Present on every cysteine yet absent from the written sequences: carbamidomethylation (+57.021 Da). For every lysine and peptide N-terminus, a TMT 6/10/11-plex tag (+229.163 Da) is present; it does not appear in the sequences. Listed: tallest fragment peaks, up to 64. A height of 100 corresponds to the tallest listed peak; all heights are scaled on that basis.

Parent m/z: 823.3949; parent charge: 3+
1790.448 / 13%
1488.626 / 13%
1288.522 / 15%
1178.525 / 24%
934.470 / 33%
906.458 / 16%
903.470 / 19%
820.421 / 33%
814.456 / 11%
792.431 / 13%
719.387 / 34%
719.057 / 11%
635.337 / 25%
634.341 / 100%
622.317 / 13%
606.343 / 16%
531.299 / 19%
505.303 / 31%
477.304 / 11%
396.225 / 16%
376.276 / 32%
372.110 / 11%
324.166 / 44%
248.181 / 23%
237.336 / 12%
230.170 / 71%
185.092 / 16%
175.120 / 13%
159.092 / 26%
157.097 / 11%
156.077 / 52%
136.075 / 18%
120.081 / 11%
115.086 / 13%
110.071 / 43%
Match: AGFEWNEDGAGTTPSPGLQPAH - fairly high, 90%
Chemical formula: C106[13C]4H159N28[15N]O36
Calculated mass: 2467.1607 Da
Precursor error: +0.9 ppm
Share of listed intensity explained: 70%
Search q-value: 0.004
Source protein: Pigment epithelium-derived factor (SERPINF1, P36955)
Residues: 360-381
Taxon: Homo sapiens
Neutral mass: 2467.163 Da
Peptide ends: one end was not made by the enzyme
Ion assignments: 156.077 is y1 +H, 324.166 is y3 +PA, 719.387 is y7, 903.470 is y9 +PS, 505.303 is b3 +AGF, 634.341 is b4 +E, 820.421 is b5 +W, 934.470 is b6 +N, 1178.525 is b8 +ED, 477.304 is a3, 606.343 is a4, 792.431 is a5, 157.097 is internal PS-CO, 185.092 is internal PS, 396.225 is internal PGLQ, 110.071 is imm H, 120.081 is imm F, 159.092 is imm W, 230.170 is tag ion

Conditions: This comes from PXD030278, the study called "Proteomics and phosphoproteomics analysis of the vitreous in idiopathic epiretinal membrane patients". The biological material was derived from Homo sapiens. Sample details: material: vitreous humor. For digestion, trypsin was used. The spectra come from Orbitrap Exploris 480, and fragmentation was by HCD.